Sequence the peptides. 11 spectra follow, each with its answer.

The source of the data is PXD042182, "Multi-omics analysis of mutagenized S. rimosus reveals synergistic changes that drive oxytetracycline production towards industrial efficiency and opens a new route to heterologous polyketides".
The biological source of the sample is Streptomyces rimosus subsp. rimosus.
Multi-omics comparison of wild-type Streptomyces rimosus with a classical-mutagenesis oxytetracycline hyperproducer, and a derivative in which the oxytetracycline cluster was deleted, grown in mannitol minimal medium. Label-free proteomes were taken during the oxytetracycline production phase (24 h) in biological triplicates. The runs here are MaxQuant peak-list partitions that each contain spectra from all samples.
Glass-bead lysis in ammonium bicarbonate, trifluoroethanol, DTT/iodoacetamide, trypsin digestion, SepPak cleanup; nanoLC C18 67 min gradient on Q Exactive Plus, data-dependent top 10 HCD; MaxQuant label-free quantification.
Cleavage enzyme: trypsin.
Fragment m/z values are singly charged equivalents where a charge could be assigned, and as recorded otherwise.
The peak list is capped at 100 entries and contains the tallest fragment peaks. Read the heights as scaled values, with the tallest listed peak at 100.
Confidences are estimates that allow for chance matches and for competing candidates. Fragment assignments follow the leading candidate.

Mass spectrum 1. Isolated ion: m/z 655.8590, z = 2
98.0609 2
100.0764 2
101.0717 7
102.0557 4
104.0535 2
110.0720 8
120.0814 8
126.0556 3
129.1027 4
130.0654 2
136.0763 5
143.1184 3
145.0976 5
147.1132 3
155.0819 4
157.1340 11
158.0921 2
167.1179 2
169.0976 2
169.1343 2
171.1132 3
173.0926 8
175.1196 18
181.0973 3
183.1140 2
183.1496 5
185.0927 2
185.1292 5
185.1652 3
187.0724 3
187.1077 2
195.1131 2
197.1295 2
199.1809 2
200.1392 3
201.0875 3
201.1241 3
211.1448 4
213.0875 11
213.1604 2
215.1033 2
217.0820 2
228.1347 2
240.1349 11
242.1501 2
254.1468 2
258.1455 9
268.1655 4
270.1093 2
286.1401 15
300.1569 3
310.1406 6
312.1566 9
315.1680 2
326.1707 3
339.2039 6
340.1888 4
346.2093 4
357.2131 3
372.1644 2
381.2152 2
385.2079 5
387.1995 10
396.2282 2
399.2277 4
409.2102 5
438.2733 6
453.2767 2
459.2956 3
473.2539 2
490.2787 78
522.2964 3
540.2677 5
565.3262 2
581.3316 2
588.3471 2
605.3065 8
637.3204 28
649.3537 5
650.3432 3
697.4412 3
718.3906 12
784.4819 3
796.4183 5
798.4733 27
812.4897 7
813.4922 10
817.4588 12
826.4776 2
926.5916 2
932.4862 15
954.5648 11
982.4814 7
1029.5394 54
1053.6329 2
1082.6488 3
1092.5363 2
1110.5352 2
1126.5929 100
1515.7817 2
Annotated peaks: y1+ +R 175.1196 | y4+ +PAF 490.2787 | y5+ +D 605.3065 | y6+ +I 718.3906 | y7+ +V 817.4588 | y8+ +D 932.4862 | y9+ +P 1029.5394 | y10+ +P 1126.5929 | b2+ +AL 185.1292 | y1-NH3+ 158.0921 | y4-NH3+ 473.2539 | b2-H2O+ 167.1179 | a2+ 157.1340 | internal-PA 169.0976 | internal-LP-CO 183.1496 | internal-PD-CO 185.0927 | internal-VI-CO 185.1652 | internal-DV-CO 187.1077 | internal-PP 195.1131 | internal-LP 211.1448 | internal-PD 213.0875 | internal-VI 213.1604 | internal-DV 215.1033 | internal-PPD 310.1406 | internal-PDV 312.1566 | internal-IDP 326.1707 | internal-PPDV 409.2102 | internal-PPDVI 522.2964 | internal-PDVID 540.2677 | internal-PPDVID 637.3204 | Imm-F 120.0814
Proposed sequence: ALPPDVIDPAFR, 99%
Cleavages seen: 8 of 11 | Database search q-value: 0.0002

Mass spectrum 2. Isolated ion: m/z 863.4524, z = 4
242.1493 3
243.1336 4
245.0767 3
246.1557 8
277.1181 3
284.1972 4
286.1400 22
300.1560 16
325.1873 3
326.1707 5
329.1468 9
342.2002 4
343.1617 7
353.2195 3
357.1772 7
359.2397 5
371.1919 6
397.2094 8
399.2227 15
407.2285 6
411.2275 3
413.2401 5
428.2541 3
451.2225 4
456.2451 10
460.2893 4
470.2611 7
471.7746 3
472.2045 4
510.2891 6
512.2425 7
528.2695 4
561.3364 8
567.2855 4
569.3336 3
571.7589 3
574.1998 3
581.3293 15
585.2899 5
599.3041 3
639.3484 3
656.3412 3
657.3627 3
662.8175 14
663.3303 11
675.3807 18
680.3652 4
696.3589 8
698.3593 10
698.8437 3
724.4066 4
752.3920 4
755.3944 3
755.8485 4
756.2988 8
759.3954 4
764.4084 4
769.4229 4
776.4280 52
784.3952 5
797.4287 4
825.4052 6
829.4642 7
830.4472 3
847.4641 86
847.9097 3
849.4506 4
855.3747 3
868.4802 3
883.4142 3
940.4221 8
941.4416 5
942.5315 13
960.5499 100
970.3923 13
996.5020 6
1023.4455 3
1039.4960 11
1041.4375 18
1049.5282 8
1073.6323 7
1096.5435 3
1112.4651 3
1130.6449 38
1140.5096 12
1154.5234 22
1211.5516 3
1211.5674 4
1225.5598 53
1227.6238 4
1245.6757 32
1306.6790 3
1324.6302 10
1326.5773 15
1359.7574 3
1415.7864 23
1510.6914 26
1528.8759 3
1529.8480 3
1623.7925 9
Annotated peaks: y2+ +AR 246.1557 | y3+ +I 359.2397 | y4+ +T 460.2893 | y5+ +T 561.3364 | y6+ +N 675.3807 | y7+ +T 776.4280 | y8+ +A 847.4641 | y9+ +I 960.5499 | y10+ +I 1073.6323 | y11+ +G 1130.6449 | y12+ +D 1245.6757 | y14+ +GL 1415.7864 | y15+ +L 1528.8759 | y16++ +E 829.4642 | b4+ 397.2094 | b5+ +L 510.2891 | b6+ +A 581.3293 | b7+ +D 696.3589 | b8+ +E 825.4052 | b9+ +D 940.4221 | b10+ +V 1039.4960 | b11+ +D 1154.5234 | b12+ +A 1225.5598 | b13+ +V 1324.6302 | b15+ +AD 1510.6914 | b16+ +L 1623.7925 | y6-H2O+ 657.3627 | y7-NH3+ 759.3954 | y8-NH3+ 830.4472 | y9-H2O+ 942.5315 | y9-H2O++ 471.7746 | internal-AVA 242.1493 | internal-EL 243.1336 | internal-DE 245.0767 | internal-LAV 284.1972 | internal-VDA 286.1400 | internal-DLA 300.1560 | internal-PDL 326.1707 | internal-VEL 342.2002 | internal-GLDG 343.1617 | internal-DAVA 357.1772 | internal-ADLA 371.1919 | internal-VADL 399.2227 | internal-LAVE 413.2401
Proposed sequence: IAPDLADEDVDAVADLAVELGLDGIIATNTTIAR, 99%
Cleavages seen: 26 of 33 | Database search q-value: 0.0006

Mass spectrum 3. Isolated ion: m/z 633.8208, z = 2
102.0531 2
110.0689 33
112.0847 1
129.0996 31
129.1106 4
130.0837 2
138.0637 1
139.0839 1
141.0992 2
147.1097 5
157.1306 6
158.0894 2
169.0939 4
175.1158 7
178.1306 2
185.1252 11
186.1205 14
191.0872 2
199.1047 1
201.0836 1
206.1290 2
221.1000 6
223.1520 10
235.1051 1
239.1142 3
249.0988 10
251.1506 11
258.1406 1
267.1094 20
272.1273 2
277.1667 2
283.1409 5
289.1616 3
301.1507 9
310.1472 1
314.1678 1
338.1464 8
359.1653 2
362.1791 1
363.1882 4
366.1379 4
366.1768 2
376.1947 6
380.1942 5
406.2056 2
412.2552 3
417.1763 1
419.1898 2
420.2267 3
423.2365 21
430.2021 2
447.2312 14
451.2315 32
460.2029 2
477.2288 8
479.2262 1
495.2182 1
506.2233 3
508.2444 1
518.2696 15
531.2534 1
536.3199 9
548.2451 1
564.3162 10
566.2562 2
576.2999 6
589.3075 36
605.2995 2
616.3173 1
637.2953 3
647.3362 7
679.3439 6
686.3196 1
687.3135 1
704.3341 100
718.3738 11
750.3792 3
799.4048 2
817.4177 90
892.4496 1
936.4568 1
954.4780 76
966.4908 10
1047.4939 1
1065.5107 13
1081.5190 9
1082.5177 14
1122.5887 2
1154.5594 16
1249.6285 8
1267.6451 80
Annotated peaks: y3+ +SEK 363.1882 | y4+ +N 477.2288 | y5+ +V 576.2999 | y6+ +A 647.3362 | y7+ +A 718.3738 | y9+ +FT 966.4908 | y10+ +D 1081.5190 | b3+ +GKD 301.1507 | y4-NH3+ 460.2029 | b3-H2O+ 283.1409 | b5-H2O+ 531.2534
Proposed sequence: GKDFTAAVNSEK, 90%
Cleavages seen: 7 of 11 | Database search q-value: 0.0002

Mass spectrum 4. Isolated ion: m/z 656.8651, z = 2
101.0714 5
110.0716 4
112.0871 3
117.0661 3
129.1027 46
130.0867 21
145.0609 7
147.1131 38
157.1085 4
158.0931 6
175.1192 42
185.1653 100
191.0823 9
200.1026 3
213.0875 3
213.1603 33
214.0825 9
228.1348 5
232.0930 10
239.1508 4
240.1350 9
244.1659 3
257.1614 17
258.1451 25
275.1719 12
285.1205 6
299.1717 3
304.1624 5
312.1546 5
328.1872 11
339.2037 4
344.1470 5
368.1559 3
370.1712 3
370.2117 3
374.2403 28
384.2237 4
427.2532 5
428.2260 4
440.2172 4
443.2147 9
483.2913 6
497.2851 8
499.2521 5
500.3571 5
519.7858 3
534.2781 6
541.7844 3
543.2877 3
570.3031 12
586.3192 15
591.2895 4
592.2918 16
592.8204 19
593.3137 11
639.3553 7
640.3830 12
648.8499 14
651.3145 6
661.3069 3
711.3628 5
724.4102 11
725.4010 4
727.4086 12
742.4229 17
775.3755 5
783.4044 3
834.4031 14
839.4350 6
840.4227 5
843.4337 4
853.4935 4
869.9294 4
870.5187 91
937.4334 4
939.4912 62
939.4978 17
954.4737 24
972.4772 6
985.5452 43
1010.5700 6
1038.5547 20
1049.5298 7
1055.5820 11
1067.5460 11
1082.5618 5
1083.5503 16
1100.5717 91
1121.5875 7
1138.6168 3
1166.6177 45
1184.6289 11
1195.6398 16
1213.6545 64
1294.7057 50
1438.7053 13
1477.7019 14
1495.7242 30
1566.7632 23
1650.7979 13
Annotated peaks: y1+ +K 147.1131 | y2+ +Q 275.1719 | y3+ +V 374.2403 | y5+ +PD 586.3192 | y6+ +R 742.4229 | y7+ +K 870.5187 | y8+ +D 985.5452 | y9+ +D 1100.5717 | y10+ +L 1213.6545 | b2+ +VL 213.1603 | b3+ +D 328.1872 | b4+ +D 443.2147 | b6+ +KR 727.4086 | b8+ +PD 939.4912 | b9+ +V 1038.5547 | b9++ 519.7858 | b10+ +Q 1166.6177 | y1-H2O+ 129.1027 | y1-NH3+ 130.0867 | y2-H2O+ 257.1614 | y2-NH3+ 258.1451 | y6-H2O+ 724.4102 | y6-NH3+ 725.4010 | y7-NH3+ 853.4935 | y7-NH3++ 427.2532 | y9-H2O+ 1082.5618 | y9-NH3+ 1083.5503 | y9-H2O++ 541.7844 | y10-H2O+ 1195.6398 | a2+ 185.1653 | a9+ 1010.5700 | a10+ 1138.6168 | internal-PD 213.0875 | internal-VQ 228.1348 | internal-PDV 312.1546 | internal-LDD 344.1470 | internal-PDVQ 440.2172 | internal-DKRP 497.2851 | Imm-Q 101.0714 | Imm-R-NH3 112.0871
Proposed sequence: VLDDKRPDVQK, 99%
Cleavages seen: 9 of 10 | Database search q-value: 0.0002

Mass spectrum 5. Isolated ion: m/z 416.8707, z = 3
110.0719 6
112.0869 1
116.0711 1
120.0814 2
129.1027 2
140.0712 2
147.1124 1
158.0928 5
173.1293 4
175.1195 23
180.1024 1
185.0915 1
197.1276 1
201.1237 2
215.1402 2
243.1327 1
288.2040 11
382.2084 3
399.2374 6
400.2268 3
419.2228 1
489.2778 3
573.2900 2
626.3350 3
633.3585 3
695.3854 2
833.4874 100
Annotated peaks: y1+ +R 175.1195 | y5+ 489.2778 | y6+ +H 626.3350 | y1-NH3+ 158.0928 | Imm-H 110.0719 | Imm-R-NH3 112.0869 | Imm-F 120.0814
Proposed sequence: ETGSFTHGTGVR, 90%
Cleavages seen: 3 of 11 | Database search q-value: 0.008

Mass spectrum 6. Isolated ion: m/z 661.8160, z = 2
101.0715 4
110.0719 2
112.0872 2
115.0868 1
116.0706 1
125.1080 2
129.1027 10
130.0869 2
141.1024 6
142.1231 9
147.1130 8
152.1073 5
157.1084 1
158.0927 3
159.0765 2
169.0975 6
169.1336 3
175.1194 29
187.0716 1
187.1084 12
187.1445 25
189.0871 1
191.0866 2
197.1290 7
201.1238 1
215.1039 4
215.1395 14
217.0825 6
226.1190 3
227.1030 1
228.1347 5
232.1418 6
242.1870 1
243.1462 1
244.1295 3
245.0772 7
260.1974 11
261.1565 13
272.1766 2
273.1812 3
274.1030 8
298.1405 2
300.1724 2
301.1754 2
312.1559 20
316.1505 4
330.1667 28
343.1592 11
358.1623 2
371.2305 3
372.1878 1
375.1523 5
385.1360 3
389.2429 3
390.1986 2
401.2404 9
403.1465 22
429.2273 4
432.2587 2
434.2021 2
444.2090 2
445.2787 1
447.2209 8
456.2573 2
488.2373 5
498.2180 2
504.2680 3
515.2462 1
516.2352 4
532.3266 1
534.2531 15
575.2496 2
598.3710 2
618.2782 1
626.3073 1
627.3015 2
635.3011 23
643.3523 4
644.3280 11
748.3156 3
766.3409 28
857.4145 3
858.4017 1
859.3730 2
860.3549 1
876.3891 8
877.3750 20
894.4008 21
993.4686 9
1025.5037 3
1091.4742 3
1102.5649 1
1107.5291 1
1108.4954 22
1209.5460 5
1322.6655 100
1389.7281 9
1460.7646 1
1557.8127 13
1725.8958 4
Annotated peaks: y1+ +K 147.1130 | y2+ +N 261.1565 | y3+ +E 390.1986 | y4+ +G 447.2209 | y5+ +S 534.2531 | y6+ +T 635.3011 | y7+ +M 766.3409 | y8+ +Q 894.4008 | y9+ +V 993.4686 | y10+ +D 1108.4954 | y11+ +T 1209.5460 | b2+ +LT 215.1395 | b3+ +D 330.1667 | y1-H2O+ 129.1027 | y1-NH3+ 130.0869 | y2-H2O+ 243.1462 | y2-NH3+ 244.1295 | y3-H2O+ 372.1878 | y6-NH3+ 618.2782 | y8-H2O+ 876.3891 | y8-NH3+ 877.3750 | y9-H2O++ 488.2373 | y10-NH3+ 1091.4742 | b2-H2O+ 197.1290 | b3-H2O+ 312.1559 | b8-H2O+ 858.4017 | a2+ 187.1445 | internal-GE-CO 159.0765 | internal-GE 187.0716 | internal-DV-CO 187.1084 | internal-TS 189.0871 | internal-DV 215.1039 | internal-TD 217.0825 | internal-VQ 228.1347 | internal-SGE 274.1030 | internal-TDV-H2O 298.1405 | internal-TDV 316.1505 | internal-DVQ 343.1592 | internal-TSGE 375.1523 | internal-TDVQ 444.2090 | Imm-Q 101.0715
Proposed sequence: LTDVQMTSGENK, 99%
Cleavages seen: 11 of 11 | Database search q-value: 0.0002

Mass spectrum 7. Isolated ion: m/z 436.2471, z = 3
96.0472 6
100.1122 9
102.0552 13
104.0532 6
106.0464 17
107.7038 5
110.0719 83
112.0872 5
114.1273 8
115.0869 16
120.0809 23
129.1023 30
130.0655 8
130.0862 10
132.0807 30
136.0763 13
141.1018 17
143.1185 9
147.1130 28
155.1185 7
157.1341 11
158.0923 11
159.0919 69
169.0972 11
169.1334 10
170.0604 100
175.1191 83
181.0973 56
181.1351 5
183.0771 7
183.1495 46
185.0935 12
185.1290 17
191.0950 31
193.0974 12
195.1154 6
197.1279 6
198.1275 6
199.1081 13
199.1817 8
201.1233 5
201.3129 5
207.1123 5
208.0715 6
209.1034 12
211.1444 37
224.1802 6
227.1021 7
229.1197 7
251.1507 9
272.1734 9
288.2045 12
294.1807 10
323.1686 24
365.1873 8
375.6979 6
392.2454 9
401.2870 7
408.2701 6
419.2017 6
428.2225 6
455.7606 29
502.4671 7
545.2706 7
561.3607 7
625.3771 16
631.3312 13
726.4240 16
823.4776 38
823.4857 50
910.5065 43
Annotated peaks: y1+ +R 175.1191 | y2+ +L 288.2045 | y3+ +L 401.2870 | y5+ +SH 625.3771 | y6+ +T 726.4240 | y7+ +P 823.4776 | y8+ +S 910.5065 | y8++ 455.7606 | y1-NH3+ 158.0923 | Imm-H 110.0719 | Imm-R-NH3 112.0872 | Imm-W 159.0919
Proposed sequence: WPLSPTSHLLR, 99%
Cleavages seen: 7 of 10 | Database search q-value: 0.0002

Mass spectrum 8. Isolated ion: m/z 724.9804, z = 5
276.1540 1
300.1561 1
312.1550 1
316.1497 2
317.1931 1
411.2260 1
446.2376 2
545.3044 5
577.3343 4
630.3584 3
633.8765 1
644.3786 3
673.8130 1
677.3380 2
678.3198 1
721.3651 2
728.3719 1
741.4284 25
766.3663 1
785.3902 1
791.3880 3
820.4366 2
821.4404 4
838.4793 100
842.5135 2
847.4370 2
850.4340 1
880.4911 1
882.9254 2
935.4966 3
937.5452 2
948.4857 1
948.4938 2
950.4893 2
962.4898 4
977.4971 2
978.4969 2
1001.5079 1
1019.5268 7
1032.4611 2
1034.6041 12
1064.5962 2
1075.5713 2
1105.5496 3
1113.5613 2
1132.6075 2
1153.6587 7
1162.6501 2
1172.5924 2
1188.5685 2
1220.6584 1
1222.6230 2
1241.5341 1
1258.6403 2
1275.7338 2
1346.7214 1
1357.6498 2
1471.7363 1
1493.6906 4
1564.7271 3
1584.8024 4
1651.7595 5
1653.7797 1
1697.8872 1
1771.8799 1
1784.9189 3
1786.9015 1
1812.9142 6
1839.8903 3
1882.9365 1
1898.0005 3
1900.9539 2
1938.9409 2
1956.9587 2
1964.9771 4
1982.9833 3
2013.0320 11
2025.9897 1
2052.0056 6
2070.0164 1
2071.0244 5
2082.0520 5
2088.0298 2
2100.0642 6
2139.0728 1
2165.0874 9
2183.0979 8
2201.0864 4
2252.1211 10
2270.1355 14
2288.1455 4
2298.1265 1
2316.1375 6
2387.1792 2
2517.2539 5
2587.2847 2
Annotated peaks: y3+ +AAR 317.1931 | y4+ +E 446.2376 | y5+ +V 545.3044 | y6+ +V 644.3786 | y7+ +P 741.4284 | y8+ +P 838.4793 | y9+ +V 937.5452 | y10+ +P 1034.6041 | y12+ +DA 1220.6584 | b11+ 1162.6501 | b12+ +I 1275.7338 | b17+ 1784.9189 | b18+ +L 1898.0005 | b19+ +D 2013.0320 | b20+ +S 2100.0642 | b21+ +T 2201.0864 | b22+ +S 2288.1455 | b24++ +ID 1258.6403 | b25+ +A 2587.2847 | y8-NH3+ 821.4404 | b4-H2O+ 411.2260 | b20-H2O+ 2082.0520 | b21-H2O+ 2183.0979 | b22-H2O+ 2270.1355 | internal-LDA 300.1561 | internal-LDS 316.1497
Proposed sequence: TVLDAALLHEVIAGHDELDSTSIDAPVPPVVEAAR, 99%
Cleavages seen: 18 of 34 | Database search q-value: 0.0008

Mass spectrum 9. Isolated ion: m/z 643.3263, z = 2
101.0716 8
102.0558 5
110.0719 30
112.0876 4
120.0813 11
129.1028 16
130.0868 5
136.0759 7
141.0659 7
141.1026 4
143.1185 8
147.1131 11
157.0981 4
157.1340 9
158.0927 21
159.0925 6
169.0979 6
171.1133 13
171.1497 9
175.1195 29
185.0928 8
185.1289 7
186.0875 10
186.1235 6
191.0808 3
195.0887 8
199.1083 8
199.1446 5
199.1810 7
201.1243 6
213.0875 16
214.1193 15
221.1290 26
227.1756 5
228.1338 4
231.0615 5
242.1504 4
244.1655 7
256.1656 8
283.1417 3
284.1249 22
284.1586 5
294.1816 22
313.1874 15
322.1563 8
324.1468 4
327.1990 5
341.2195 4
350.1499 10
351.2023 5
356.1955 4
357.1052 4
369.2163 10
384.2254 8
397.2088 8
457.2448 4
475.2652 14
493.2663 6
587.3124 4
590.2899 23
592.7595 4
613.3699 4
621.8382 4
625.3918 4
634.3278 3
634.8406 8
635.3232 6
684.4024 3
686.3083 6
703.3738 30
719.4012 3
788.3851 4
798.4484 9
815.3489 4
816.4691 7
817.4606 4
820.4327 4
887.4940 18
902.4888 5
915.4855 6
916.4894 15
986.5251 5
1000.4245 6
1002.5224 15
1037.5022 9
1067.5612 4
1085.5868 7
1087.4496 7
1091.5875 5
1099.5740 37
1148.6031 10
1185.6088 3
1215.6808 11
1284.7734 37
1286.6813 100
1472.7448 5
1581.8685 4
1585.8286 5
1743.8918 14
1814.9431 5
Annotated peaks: y1+ +R 175.1195 | y4+ +TAQ 475.2652 | y5+ +D 590.2899 | y6+ +L 703.3738 | y8+ +AL 887.4940 | y9+ +D 1002.5224 | y10+ +P 1099.5740 | b2+ +NA 186.0875 | b3+ +P 283.1417 | y7-H2O+ 798.4484 | a2+ 158.0927 | internal-APD 284.1249 | internal-PDAL 397.2088 | Imm-Q 101.0716 | Imm-R-NH3 112.0876
Proposed sequence: NAPDALLDTAQR at M+1, 90%
Cleavages seen: 7 of 11

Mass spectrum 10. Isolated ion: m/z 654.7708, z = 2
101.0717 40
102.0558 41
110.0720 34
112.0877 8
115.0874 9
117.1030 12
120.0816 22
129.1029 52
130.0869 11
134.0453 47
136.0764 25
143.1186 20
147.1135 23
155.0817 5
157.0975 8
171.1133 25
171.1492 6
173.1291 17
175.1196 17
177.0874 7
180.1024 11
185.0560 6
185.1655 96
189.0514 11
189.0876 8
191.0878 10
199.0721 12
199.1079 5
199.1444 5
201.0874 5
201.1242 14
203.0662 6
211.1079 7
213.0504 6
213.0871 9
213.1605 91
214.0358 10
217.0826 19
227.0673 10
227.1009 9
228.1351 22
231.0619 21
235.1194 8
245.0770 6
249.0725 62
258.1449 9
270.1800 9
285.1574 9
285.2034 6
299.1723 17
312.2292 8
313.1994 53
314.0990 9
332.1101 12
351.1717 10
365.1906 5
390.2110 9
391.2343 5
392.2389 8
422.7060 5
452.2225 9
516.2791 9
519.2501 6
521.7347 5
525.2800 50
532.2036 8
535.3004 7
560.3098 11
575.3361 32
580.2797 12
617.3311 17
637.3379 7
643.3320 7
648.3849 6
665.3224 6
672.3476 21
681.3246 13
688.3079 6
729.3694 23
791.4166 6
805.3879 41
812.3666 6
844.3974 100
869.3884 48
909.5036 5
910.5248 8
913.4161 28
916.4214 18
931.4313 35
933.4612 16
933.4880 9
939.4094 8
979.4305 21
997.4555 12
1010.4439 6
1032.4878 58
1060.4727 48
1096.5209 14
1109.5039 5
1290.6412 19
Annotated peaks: y1+ +D 134.0453 | y2+ +D 249.0725 | b2+ +GV 157.0975 | b3+ +R 313.1994 | b5+ +PD 525.2800 | b6+ +F 672.3476 | b7+ +G 729.3694 | b7++ 365.1906 | b8+ +D 844.3974 | b8++ 422.7060 | b9+ +S 931.4313 | b10+ +E 1060.4727 | y2-H2O+ 231.0619 | b4-H2O+ 392.2389 | b9-H2O+ 913.4161 | b10-H2O++ 521.7347 | a2+ 129.1029 | a3+ 285.2034 | internal-DSE-H2O 314.0990 | internal-DSE 332.1101 | internal-PDFGD 532.2036 | Imm-E 102.0558 | Imm-R-NH3 112.0877 | Imm-F 120.0816
Proposed sequence: GVRPDFGDSEDD, 99%
Cleavages seen: 9 of 11 | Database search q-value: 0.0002

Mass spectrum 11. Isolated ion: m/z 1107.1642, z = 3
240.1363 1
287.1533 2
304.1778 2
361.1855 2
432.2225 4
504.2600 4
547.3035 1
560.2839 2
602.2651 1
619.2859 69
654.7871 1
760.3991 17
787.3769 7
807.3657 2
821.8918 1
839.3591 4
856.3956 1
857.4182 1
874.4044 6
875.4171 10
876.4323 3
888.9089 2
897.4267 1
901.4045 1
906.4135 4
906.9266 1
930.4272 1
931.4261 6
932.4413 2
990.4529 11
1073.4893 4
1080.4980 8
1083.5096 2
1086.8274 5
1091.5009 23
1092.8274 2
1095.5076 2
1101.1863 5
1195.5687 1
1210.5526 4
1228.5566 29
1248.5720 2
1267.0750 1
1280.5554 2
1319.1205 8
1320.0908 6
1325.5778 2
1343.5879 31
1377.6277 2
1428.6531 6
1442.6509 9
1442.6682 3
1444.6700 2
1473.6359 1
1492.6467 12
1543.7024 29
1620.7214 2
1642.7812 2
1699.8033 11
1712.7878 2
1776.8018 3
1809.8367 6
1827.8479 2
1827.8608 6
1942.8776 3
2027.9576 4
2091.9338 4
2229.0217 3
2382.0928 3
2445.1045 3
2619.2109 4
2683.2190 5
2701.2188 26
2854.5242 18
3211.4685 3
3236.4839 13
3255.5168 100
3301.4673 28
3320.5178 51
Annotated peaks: y3+ +GER 361.1855 | y4+ +A 432.2225 | y5+ +Q 560.2839 | y7+ +SL 760.3991 | y8+ +D 875.4171 | y9+ +D 990.4529 | y10+ +T 1091.5009 | y11+ +H 1228.5566 | y12+ +D 1343.5879 | y13+ +V 1442.6509 | y14+ +T 1543.7024 | y15+ +V 1642.7812 | y15++ 821.8918 | y16+ +G 1699.8033 | y17+ +Q 1827.8479 | y18+ +D 1942.8776 | y24++ 1267.0750 | y26+ +PA 2701.2188 | b2+ +FR 304.1778 | b4+ +AE 504.2600 | b5+ +D 619.2859 | b7+ +PA 787.3769 | b8+ +S 874.4044 | b9+ +G 931.4261 | b13+ 1377.6277 | b14+ +D 1492.6467 | b15+ +Q 1620.7214 | b16++ +G 839.3591 | b17+ +V 1776.8018 | b17++ 888.9089 | b20+ +TVD 2091.9338 | b21+ +H 2229.0217 | b23+ +TD 2445.1045 | b24++ +D 1280.5554 | b27++ +SLQ 1444.6700 | y8-H2O+ 857.4182 | y10-H2O+ 1073.4893 | y11-H2O+ 1210.5526 | y12-H2O+ 1325.5778 | y17-H2O+ 1809.8367 | y23-CH4SO+ 2382.0928 | y26-H2O+ 2683.2190 | b2-NH3+ 287.1533 | b5-NH3+ 602.2651 | b8-H2O+ 856.3956 | b14-CH4SO+ 1428.6531 | b17-CH4SO+ 1712.7878 | b18-H2O++ 930.4272 | precursor-H2O+++ 1101.1863
Proposed sequence: FRAEDPASGPM[+15.9949]TTDQGVTVDHTDDSLQAGER, 99%
Cleavages seen: 21 of 30 | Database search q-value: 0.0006